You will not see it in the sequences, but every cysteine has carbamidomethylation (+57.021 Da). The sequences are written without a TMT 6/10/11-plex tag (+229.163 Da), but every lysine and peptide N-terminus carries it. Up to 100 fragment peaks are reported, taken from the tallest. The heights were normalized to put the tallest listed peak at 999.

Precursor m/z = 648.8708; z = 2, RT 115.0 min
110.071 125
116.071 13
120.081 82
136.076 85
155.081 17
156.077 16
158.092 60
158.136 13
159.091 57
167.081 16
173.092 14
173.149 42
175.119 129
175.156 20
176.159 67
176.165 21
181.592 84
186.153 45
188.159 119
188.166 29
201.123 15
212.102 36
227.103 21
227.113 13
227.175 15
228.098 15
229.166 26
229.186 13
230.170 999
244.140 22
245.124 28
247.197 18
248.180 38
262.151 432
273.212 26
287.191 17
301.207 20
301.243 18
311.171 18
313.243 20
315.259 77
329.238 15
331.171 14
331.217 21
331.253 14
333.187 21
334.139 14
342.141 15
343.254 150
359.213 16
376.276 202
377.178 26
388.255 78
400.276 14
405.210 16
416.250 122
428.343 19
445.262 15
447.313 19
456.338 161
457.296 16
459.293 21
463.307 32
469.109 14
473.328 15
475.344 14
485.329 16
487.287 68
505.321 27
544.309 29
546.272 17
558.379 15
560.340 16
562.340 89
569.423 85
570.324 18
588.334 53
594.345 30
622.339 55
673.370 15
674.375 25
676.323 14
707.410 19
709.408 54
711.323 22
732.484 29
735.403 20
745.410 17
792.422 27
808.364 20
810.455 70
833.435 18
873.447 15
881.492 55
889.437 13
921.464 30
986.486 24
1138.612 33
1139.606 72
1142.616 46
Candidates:
1) WATFGEK (very strong)
Backbone bonds with an ion: 6 of 6 | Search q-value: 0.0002 | Observed mass: 1295.727 Da | Order not fixed by the main ion series: none
Interpreted peaks: 230.170 -> intact tag, 376.276 -> y1+, 416.250 -> b1+, 562.340 -> y3+, 120.081 -> imm F, 388.255 -> a1+, 810.455 -> y5+, 487.287 -> b2+, 159.091 -> imm W, 881.492 -> y6+, 709.408 -> y4+, 588.334 -> b3+, 921.464 -> b6+, 505.321 -> y2+, 792.422 -> b5+, 459.293 -> a2+, 735.403 -> b4+, 707.410 -> a4+, 570.324 -> b3-H2O+, 560.340 -> a3+, 334.139 -> internal-FGE

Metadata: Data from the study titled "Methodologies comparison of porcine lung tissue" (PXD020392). The sample analysed here came from Sus scrofa domesticus. Cleavage enzyme: trypsin. Which instrument and fragmentation? Orbitrap Fusion Lumos and HCD.